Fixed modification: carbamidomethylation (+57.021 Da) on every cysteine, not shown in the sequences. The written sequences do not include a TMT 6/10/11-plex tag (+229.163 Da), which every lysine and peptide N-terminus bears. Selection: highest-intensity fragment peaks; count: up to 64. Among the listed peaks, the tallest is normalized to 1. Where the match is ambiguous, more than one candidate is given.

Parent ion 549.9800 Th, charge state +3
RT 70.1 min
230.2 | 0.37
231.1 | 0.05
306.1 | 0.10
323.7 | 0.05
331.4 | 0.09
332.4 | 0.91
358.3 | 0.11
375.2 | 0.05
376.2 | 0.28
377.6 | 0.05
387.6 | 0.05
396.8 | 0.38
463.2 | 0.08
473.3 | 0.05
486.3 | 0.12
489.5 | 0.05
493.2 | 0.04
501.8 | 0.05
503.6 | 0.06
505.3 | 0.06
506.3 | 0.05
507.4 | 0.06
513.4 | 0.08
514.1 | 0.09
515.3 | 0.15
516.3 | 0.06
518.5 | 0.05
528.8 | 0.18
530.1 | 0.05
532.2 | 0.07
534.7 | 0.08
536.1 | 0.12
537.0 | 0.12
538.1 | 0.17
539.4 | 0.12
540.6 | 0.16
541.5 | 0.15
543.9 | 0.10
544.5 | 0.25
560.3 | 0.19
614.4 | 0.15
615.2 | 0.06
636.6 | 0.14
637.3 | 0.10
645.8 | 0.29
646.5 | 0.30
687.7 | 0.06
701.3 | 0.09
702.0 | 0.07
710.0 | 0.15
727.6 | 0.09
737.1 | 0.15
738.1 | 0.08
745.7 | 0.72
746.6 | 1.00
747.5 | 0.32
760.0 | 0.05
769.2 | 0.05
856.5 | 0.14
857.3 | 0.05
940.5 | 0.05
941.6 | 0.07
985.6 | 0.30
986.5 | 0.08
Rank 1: QQQLEEMRK (0.99)
Calculated mass: 1646.9180 Da | Precursor mass error: +0.1 ppm | Share of listed intensity explained: 31% | Bonds covered: 8 of 8 | Protein: Afadin (AFDN, P55196) | Position in protein: 1613-1621 | Observed mass: 1646.918 Da | Order not shown by the fragments: none
Assignments:
230.2 | 0.37 <?>
231.1 | 0.05 <?>
306.1 | 0.10 <?>
323.7 | 0.05 <?>
331.4 | 0.09 <?>
332.4 | 0.91 <y3++>
358.3 | 0.11 <b1+ or y1-H2O+>
375.2 | 0.05 <?>
376.2 | 0.28 <y1+>
377.6 | 0.05 <?>
387.6 | 0.05 <?>
396.8 | 0.38 <y4++>
463.2 | 0.08 <?>
473.3 | 0.05 <?>
486.3 | 0.12 <b2+>
489.5 | 0.05 <?>
493.2 | 0.04 <b6++>
501.8 | 0.05 <?>
503.6 | 0.06 <?>
505.3 | 0.06 <?>
506.3 | 0.05 <?>
507.4 | 0.06 <?>
513.4 | 0.08 <?>
514.1 | 0.09 <?>
515.3 | 0.15 <?>
516.3 | 0.06 <?>
518.5 | 0.05 <?>
528.8 | 0.18 <?>
530.1 | 0.05 <?>
532.2 | 0.07 <y2+>
534.7 | 0.08 <?>
536.1 | 0.12 <?>
537.0 | 0.12 <?>
538.1 | 0.17 <?>
539.4 | 0.12 <?>
540.6 | 0.16 <?>
541.5 | 0.15 <?>
543.9 | 0.10 <?>
544.5 | 0.25 <?>
560.3 | 0.19 <?>
614.4 | 0.15 <b3+>
615.2 | 0.06 <b3+ iso1>
636.6 | 0.14 <?>
637.3 | 0.10 <?>
645.8 | 0.29 <y8++>
646.5 | 0.30 <?>
687.7 | 0.06 <?>
701.3 | 0.09 <?>
702.0 | 0.07 <?>
710.0 | 0.15 <?>
727.6 | 0.09 <b4+>
737.1 | 0.15 <?>
738.1 | 0.08 <?>
745.7 | 0.72 <?>
746.6 | 1.00 <?>
747.5 | 0.32 <?>
760.0 | 0.05 <?>
769.2 | 0.05 <?>
856.5 | 0.14 <b5+>
857.3 | 0.05 <b5+ iso1>
940.5 | 0.05 <?>
941.6 | 0.07 <?>
985.6 | 0.30 <b6+>
986.5 | 0.08 <b6+ iso1>

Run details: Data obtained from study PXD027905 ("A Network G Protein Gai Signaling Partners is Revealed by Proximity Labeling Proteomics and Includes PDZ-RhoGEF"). Species: Homo sapiens. The study used BioID2 proximity labeling in intact cells to find proteins that selectively interact with the GTP-bound (active) form of Gαi1. Biotinylated proteins from cells expressing BioID2-tagged Gαi1 constructs, including a constitutively active mutant, were compared by TMT 10-plex quantitative proteomics. All conditions are multiplexed in one pooled, fractionated sample. Enzymatic digestion was performed using trypsin. The instrument in this experiment was Orbitrap Fusion; ions were fragmented by CID. The fragment scans are low resolution (about ±0.5 m/z).